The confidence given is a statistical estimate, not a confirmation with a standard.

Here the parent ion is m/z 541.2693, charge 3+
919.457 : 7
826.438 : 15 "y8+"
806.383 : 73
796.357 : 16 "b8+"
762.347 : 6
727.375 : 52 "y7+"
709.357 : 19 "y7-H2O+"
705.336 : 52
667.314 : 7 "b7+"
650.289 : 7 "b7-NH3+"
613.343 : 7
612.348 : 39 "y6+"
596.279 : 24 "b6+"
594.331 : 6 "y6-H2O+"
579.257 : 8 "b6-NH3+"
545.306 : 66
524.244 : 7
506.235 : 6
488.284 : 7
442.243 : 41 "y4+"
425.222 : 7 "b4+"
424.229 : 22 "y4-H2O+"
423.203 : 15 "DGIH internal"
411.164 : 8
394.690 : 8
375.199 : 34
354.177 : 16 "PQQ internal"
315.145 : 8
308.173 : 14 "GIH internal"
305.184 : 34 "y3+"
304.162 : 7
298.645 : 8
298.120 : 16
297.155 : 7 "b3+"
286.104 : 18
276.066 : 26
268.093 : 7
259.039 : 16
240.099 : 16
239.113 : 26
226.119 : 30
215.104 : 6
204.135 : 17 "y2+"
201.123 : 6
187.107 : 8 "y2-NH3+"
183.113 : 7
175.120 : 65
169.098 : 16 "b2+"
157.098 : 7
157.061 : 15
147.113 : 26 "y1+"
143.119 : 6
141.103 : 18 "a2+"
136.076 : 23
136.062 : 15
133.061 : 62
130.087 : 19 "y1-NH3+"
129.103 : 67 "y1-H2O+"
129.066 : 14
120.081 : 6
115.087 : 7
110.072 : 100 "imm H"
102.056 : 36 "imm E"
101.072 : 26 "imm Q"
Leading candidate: APQQNGAEVDGIHTGK, probability 99%
Molecular formula: C67H108N22O25; Theoretical neutral mass: 1620.7856 Da; Precursor mass error: +0.3 ppm; Explained intensity: 49%; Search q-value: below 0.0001; Protein's organism: Neurospora crassa; Observed mass: 1620.786 Da

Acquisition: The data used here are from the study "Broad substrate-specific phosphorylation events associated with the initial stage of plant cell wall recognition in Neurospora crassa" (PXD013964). This sample is of Neurospora crassa origin. The sample: strain: FGSC 2489; genotype: wild type; medium: Vogel's salts, pre-grown on 2% sucrose; treatment: cellobiose; dose: 0.5%; time: 2 minute. Protease: trypsin. What were the spectra measured on? Q Exactive.